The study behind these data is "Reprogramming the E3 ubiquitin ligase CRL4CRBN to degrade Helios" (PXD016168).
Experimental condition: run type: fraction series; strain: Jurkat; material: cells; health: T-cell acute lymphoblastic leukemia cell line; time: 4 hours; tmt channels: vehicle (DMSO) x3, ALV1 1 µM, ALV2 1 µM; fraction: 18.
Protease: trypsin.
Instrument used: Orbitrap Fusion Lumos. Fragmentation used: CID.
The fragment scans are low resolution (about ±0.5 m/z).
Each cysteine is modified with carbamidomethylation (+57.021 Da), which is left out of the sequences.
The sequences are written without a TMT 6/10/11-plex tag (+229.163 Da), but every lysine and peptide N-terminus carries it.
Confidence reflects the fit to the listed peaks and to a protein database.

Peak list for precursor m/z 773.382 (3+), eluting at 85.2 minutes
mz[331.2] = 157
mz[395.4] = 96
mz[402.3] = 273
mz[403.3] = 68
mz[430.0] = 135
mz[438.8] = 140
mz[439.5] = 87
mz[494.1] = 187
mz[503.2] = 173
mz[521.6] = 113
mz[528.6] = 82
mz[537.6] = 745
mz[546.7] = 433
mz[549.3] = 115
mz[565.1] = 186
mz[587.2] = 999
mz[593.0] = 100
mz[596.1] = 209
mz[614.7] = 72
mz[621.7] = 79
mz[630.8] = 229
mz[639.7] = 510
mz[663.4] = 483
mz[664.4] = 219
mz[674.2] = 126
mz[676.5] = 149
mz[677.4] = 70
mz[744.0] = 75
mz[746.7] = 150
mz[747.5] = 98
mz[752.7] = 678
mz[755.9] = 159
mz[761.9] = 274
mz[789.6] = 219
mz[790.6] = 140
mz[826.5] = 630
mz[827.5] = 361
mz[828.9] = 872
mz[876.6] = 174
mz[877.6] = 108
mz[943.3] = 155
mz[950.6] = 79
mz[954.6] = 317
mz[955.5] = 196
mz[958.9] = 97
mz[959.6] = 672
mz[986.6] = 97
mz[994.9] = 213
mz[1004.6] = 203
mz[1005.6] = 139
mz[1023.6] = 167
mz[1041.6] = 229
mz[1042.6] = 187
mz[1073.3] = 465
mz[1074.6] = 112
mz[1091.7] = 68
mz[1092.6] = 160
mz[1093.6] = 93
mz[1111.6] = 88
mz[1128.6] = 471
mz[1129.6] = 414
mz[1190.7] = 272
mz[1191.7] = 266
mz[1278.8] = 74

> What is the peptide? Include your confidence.
LEGM[Oxidation]LSQSVSSQYNM[Oxidation]AGVR, probability 99%

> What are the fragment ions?
b9-18^2+	587.2
b13^2+	828.9
y7	826.5
b10^2+	639.7
y6	663.4
y10	1128.6
y10 iso1	1129.6
y7 iso1	827.5
y8	954.6
y4	402.3
b9	1190.7
y9	1041.6
y6 iso1	664.4
b5	789.6
b9^2+	596.1
b7	1004.6
y8 iso1	955.5
y9 iso1	1042.6
y10^2+	565.1
b6 or b14-18^2+	876.6
y3	331.2
b4	676.5
b5 iso1	790.6
b7 iso1	1005.6
b11-18^2+	674.2
y5	549.3
y9^2+	521.6
b8-17	1074.6
b15^2+	958.9
b7-18	986.6
y11^2+	614.7
b4 iso1	677.4
y4 iso1	403.3
b8	1091.7

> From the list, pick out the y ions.
y3, y4, y5, y6, y7, y8, y9, y10 and y11.

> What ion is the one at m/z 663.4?
It is y6 at m/z 663.4: the last 6 residues (NMAGVR), charge 1+.

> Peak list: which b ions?
b4, b5, b7, b8, b9, b10, b13 and b15.